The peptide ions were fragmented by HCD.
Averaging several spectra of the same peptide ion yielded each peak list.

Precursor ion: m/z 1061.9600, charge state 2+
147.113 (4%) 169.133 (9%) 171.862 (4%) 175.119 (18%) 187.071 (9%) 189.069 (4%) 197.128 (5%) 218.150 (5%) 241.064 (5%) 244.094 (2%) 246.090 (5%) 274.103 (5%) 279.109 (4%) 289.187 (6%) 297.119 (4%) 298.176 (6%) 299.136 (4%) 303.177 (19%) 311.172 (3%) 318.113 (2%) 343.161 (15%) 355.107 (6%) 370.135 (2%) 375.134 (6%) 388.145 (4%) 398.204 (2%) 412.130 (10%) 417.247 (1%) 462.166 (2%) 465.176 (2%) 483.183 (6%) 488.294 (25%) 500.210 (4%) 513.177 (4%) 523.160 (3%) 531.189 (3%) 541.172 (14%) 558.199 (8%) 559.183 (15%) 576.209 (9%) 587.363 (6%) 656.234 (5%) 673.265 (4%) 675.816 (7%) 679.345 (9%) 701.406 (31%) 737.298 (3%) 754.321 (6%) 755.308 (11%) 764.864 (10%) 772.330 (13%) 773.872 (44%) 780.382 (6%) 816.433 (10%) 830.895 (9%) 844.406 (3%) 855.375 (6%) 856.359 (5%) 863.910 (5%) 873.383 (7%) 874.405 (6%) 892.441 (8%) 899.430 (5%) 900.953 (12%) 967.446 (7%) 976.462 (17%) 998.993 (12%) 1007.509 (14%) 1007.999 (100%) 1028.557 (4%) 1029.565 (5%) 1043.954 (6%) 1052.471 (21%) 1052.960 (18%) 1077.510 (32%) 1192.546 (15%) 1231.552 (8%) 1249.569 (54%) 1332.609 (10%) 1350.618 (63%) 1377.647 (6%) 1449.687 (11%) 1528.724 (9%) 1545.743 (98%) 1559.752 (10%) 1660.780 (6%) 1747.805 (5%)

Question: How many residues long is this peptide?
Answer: 19 residues.

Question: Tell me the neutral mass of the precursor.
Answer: 2121.905 Da, where the mass equals 2 times (m/z − 1.00728).

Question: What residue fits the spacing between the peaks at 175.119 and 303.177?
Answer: The gap equals 128.058 and corresponds to glutamine (Q), which has a residue mass of 128.059.

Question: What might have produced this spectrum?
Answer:
* GMGESNPVTGNTC(+58.01)DNVK(+58.01)QR, probability 0.99

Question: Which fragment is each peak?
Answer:
| m/z | ion |
|---|---|
| 175.119 | y(1) |
| 189.069 | b(2) |
| 246.090 | b(3) |
| 303.177 | y(2) |
| 375.134 | b(4) |
| 462.166 | b(5) |
| 558.199 | b(6)-H2O |
| 559.183 | b(6)-NH3 |
| 576.209 | b(6) |
| 656.234 | b(7)-NH3 |
| 673.265 | b(7) |
| 754.321 | b(8)-H2O |
| 755.308 | b(8)-NH3 |
| 772.330 | b(8) |
| 855.375 | b(9)-H2O |
| 856.359 | b(9)-NH3 |
| 873.383 | b(9) |
| 1052.960 | parent-H2O^2 |

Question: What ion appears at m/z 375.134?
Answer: The peak at m/z 375.134 belongs to b(4), i.e. the first 4 residues (GMGE), charge 1+.